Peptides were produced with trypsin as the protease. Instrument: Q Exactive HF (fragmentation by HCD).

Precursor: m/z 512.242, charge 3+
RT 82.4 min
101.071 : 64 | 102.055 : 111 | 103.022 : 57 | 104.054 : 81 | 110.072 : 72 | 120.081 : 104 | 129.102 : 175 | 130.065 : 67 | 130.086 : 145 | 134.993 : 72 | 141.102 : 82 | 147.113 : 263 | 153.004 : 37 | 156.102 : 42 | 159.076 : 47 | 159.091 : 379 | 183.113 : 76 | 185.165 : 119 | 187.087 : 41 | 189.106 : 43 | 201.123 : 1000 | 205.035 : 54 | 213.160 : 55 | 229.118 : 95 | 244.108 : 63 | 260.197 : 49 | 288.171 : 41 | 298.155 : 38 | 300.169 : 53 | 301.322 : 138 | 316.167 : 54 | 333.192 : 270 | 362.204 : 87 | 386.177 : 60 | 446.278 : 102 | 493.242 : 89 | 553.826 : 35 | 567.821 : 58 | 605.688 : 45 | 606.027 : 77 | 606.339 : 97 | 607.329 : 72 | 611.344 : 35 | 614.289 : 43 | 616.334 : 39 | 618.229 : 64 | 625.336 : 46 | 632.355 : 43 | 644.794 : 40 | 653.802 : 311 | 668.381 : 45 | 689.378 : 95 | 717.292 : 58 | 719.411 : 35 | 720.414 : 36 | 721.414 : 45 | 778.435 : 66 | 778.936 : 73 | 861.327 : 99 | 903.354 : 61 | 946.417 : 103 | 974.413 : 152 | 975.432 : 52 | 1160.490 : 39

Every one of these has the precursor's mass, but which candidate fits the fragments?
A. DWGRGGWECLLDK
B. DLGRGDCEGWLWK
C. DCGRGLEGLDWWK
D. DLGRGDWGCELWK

It is B, DLGRGDCEGWLWK. Matched b and y fragment ions: 2 for A, 10 for B, 2 for C and 6 for D.

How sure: very strong
Marked peaks:
201.123,a2
159.091,immonium W
653.802,y11(2+)
333.192,y2
147.113,y1
129.102,y1-H2O
130.086,y1-NH3
102.055,immonium E
446.278,y3
229.118,b2
689.378,y5
244.108,internal GW
903.354,b9
386.177,internal GRGD
717.292,b7
316.167,y2-NH3
300.169,internal WL
614.289,b6
632.355,y4
644.794,y11-H2O(2+)